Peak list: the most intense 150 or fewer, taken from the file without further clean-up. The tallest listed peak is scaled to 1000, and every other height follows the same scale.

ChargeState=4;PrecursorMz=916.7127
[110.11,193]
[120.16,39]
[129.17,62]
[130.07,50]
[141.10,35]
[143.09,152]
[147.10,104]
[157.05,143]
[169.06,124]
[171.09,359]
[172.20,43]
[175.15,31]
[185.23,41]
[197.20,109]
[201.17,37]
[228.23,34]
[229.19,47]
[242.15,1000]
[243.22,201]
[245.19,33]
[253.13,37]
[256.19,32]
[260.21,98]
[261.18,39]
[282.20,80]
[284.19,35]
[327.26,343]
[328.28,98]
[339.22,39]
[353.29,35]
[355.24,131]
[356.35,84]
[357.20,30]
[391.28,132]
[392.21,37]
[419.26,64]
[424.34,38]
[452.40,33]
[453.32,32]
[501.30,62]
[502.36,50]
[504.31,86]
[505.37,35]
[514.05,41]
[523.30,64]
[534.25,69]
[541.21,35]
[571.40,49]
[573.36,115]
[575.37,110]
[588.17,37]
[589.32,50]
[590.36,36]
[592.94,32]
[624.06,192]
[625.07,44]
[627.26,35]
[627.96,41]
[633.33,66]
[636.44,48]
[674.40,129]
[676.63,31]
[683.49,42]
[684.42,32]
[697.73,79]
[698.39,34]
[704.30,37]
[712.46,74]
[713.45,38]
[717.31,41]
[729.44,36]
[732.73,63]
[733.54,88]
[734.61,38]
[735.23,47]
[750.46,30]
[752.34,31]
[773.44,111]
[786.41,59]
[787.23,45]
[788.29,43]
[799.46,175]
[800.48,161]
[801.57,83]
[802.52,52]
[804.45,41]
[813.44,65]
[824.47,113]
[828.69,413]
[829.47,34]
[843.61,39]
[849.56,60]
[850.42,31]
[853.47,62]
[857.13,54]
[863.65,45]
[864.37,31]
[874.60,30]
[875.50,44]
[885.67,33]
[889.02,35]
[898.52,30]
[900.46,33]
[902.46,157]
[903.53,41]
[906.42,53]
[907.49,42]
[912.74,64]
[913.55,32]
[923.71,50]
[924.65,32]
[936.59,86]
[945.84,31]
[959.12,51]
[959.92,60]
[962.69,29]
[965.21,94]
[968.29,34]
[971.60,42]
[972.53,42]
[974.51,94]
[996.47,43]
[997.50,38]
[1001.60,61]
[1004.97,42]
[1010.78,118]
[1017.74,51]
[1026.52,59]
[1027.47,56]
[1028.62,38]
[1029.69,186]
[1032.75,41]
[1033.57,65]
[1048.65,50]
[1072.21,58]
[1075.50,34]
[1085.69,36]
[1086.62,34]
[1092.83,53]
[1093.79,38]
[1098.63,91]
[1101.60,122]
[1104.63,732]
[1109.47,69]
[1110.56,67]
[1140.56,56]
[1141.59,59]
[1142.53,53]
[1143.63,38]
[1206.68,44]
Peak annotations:
mz,ion
147.10,y1
260.21,y2
391.28,y3
504.31,y4
575.37,y5
712.46,y6
799.46,y7
1026.52,y9
171.09,b2
242.15,b3
355.24,b4
523.30,b6
636.44,b7
773.44,b8
143.09,a2
327.26,a4
110.11,immonium H
120.16,immonium F
392.21,y3 13C
713.45,y6 13C
What it could be:
  VAAIPALHDVSEFIHFAC[+57.0215]TSEDINNLSHALMLK	high
Elemental formula: C163H255N43O49S2
Monoisotopic mass: 3662.8225 Da
Explained intensity: 28%
Bond coverage: 14 of 32
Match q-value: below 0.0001
Order not fixed by the main ion series: V1-A2, P5-A6, D9-N24, N25-L26

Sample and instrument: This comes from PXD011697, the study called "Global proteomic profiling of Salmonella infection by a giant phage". Source organism: Salmonella phage SPN3US. The sample: material: cells; medium: M9CA medium with glucose. For digestion, trypsin was used. Analysis was carried out on Orbitrap Fusion Lumos. Low-resolution MS/MS; allow 0.5 m/z on fragment masses.